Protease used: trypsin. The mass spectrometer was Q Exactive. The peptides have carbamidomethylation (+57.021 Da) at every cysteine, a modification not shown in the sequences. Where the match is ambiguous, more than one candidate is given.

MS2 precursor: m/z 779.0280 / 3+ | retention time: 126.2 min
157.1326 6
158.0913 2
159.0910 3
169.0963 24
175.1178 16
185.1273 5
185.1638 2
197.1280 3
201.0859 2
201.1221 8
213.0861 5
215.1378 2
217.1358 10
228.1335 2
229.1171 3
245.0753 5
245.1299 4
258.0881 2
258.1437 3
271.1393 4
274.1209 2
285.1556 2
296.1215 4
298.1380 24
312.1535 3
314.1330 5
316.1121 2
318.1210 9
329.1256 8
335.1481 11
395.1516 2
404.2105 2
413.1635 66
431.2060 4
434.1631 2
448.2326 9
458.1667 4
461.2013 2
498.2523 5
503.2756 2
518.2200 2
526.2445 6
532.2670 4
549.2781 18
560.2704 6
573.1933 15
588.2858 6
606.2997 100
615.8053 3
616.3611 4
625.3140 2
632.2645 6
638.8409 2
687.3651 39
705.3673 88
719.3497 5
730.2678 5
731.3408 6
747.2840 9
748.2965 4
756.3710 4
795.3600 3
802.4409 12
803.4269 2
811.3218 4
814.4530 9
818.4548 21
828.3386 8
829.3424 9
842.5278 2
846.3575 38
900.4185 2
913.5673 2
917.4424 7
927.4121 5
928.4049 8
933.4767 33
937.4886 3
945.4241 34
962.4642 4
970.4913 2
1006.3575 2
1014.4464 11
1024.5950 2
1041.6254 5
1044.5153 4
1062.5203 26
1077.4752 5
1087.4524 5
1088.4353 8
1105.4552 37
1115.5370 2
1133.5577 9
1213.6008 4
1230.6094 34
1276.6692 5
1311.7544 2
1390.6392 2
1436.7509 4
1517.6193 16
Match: VPDTFGNDVCPAEDIVGTLCR 0.99
PTMs: only the fixed ones
Formula: C98H155N27O35S2
Precursor mass error: +0.1 ppm
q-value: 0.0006
Order not fixed by the main ion series: V1-P2, T4-F5, G6-N7
Labelled peaks:
158.09: y1-NH3
169.10: int. PA
175.12: y1
197.13: b2
201.09: int. AE
201.12: int. DI-CO
213.09: int. PD
215.14: int. TL
229.12: int. DI
245.08: int. ED
258.09: int. CP
258.14: int. VGT
274.12: int. LC
296.12: int. PDT-H2O
298.14: int. PAE
312.15: b3
314.13: int. PDT
316.11: int. AED
318.12: y2-NH3
329.13: int. CPA
335.15: y2
413.16: int. PAED
431.21: y3-NH3
434.16: int. FGND
448.23: y3
458.17: int. CPAE
461.20: int. PDTF
518.22: int. PDTFG
526.24: int. PAEDI
549.28: y4
560.27: b5
588.29: y5-H2O
606.30: y5
615.81: y11²⁺
625.31: int. PAEDIV
632.26: int. PDTFGN
687.37: y6-H2O
705.37: y6
731.34: b7
818.45: y7
829.34: b8-NH3
846.36: b8
927.41: b9-H2O
928.40: b9-NH3
933.48: y8
945.42: b9
1044.52: y9-H2O
1062.52: y9
1087.45: b10-H2O
1088.44: b10-NH3
1105.46: b10
1115.54: y10-H2O
1133.56: y10
1230.61: y11
1390.64: y12
1517.62: b14